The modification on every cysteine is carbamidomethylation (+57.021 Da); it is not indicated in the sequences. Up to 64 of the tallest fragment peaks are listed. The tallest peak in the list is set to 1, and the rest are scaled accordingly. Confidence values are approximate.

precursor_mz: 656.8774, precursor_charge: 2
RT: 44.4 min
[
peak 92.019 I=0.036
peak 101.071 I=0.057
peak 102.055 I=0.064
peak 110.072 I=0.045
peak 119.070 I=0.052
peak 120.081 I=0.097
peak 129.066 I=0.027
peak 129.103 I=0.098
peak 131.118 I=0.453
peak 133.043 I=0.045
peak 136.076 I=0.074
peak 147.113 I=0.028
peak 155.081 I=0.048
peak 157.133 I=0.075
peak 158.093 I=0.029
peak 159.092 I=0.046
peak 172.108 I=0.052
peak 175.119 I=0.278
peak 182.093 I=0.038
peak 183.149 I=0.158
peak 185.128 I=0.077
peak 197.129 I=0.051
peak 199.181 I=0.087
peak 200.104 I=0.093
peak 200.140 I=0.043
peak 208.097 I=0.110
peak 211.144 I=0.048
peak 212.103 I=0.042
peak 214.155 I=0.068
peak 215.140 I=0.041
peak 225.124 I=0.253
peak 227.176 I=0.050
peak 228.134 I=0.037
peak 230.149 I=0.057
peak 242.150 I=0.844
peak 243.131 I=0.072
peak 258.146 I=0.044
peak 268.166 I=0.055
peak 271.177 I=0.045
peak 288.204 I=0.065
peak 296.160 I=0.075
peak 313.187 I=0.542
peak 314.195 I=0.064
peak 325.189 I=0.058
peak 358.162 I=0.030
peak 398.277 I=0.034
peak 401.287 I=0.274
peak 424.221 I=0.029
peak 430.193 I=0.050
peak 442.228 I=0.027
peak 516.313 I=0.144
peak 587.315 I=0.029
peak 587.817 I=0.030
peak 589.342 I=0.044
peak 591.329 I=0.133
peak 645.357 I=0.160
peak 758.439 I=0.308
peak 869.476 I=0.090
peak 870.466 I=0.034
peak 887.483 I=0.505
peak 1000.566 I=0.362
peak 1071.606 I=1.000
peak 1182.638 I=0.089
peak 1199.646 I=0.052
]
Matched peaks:
| m/z | ion |
|---|---|
| 175.119 | y1 |
| 288.204 | y2 |
| 401.287 | y3 |
| 516.313 | y4 |
| 645.357 | y5 |
| 758.439 | y6 |
| 887.483 | y7 |
| 1000.566 | y8 |
| 1071.606 | y9 |
| 242.150 | b2 |
| 313.187 | b3 |
| 158.093 | y1-NH3 |
| 271.177 | y2-NH3 |
| 869.476 | y7-H2O |
| 1182.638 | y10-NH3 |
| 591.329 | y10-H2O++ |
| 225.124 | b2-NH3 |
| 296.160 | b3-NH3 |
| 214.155 | a2 |
| 157.133 | internal-AI-CO |
| 172.108 | internal-QA-CO |
| 185.128 | internal-AI |
| 199.181 | internal-LL-CO |
| 200.104 | internal-QA |
| 227.176 | internal-LL |
| 358.162 | internal-LED |
| 442.228 | internal-QAIE |
| 101.071 | imm(Q) |
| 102.055 | imm(E) |
Potential peptides:
1) IQAIELEDLLR (confident, 99%)
Modifications: none
Elemental formula: C58H101N15O19
Matched intensity: 72%
Bond coverage: 9 of 10
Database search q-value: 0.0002
Measured neutral mass: 1311.740 Da

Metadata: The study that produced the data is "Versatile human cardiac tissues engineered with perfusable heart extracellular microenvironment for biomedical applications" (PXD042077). The sample comes from Sus scrofa domesticus. Peptides were generated by digestion with trypsin. Fragmentation: HCD; instrument: Q Exactive HF.